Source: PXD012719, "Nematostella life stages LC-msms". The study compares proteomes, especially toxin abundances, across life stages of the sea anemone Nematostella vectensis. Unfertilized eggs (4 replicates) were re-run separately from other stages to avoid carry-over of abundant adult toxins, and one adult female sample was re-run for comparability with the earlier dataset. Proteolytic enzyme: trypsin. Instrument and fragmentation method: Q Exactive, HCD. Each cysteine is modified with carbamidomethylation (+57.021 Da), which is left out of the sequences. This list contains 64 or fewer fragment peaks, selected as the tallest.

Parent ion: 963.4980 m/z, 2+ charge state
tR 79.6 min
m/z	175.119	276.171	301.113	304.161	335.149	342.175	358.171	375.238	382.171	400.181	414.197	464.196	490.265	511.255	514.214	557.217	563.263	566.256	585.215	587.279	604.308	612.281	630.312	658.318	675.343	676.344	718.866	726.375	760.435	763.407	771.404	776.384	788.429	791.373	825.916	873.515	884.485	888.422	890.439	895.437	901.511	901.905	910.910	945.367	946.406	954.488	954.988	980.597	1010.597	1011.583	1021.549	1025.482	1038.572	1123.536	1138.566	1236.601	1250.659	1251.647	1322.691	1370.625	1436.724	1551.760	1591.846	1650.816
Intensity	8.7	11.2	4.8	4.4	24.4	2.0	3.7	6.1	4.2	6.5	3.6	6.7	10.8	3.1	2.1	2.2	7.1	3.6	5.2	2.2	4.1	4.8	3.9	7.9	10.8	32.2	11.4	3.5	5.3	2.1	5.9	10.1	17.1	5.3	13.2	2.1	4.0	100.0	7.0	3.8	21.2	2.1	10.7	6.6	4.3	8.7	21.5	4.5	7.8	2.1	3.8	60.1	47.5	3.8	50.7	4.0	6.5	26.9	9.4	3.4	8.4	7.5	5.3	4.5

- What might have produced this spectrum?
  FKVDNAILHPDIVECR
Confidence in the match: 99%
Could also be: -

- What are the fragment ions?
  y1 175.119
b2 276.171
internal-DNA 301.113
y2 335.149
b3 375.238
internal-VDNA 400.181
internal-DNAI 414.197
y3 464.196
b4 490.265
y4 563.263
b5-NH3 587.279
b5 604.308
b6-NH3 658.318
b6 675.343
y5 676.344
y12++ 718.866
a7 760.435
b7-NH3 771.404
y13++ 776.384
b7 788.429
y6 791.373
y14++ 825.916
a8 873.515
b8-NH3 884.485
y7 888.422
b8 901.511
precursor-H2O++ 954.488
precursor-NH3++ 954.988
b9-NH3 1021.549
y8 1025.482
b9 1038.572
y9 1138.566
b11 1250.659
y10 1251.647
y11 1322.691
y12 1436.724
y13 1551.760
b14 1591.846
y14 1650.816

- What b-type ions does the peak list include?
  b2, b3, b4, b5, b6, b7, b8, b9, b11 and b14.

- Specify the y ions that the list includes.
  y1, y2, y3, y4, y5, y6, y7, y8, y9, y10, y11, y12, y13 and y14.